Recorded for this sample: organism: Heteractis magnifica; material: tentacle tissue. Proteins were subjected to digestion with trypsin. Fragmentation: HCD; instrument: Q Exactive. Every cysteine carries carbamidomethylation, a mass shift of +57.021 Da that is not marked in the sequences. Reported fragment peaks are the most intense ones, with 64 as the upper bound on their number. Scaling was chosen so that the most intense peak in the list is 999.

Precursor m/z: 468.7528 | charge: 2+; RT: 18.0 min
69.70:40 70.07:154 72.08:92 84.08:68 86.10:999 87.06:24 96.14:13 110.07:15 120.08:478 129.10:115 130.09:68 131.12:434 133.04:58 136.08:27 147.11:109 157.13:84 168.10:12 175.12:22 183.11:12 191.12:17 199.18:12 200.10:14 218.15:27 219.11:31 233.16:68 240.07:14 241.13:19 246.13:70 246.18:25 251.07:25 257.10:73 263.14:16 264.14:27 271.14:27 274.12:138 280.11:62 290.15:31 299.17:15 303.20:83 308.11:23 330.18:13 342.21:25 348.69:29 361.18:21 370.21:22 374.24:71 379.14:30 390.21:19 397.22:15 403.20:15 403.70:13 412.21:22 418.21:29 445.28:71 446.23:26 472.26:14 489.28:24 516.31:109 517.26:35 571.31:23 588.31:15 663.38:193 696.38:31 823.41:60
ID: LCFAAAGVK (confident)
Modified residues: only the fixed ones
Chemical formula: C42H69N11O11S
Calculated mass: 935.4899 Da
Cleavages seen: 8 of 8
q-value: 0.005
Precursor neutral mass: 935.491 Da
Residues whose order the peaks leave open: none
Peak assignments:
* 147.11 = y1
* 246.18 = y2
* 303.20 = y3
* 374.24 = y4
* 445.28 = y5
* 516.31 = y6
* 663.38 = y7
* 823.41 = y8
* 412.21 = y8²⁺
* 274.12 = b2
* 129.10 = y1-H2O
* 130.09 = y1-NH3
* 403.70 = y8-NH3²⁺
* 246.13 = a2
* 191.12 = internal FA-CO
* 200.10 = internal AAG
* 219.11 = internal FA
* 271.14 = internal AAAG
* 280.11 = internal CF-CO
* 290.15 = internal FAA
* 299.17 = internal AAGV
* 308.11 = internal CF
* 361.18 = internal FAAA
* 379.14 = internal CFA
* 72.08 = Imm-V
* 84.08 = Imm-K-NH3
* 86.10 = Imm-L/I
* 120.08 = Imm-F
* 133.04 = Imm-C(cam)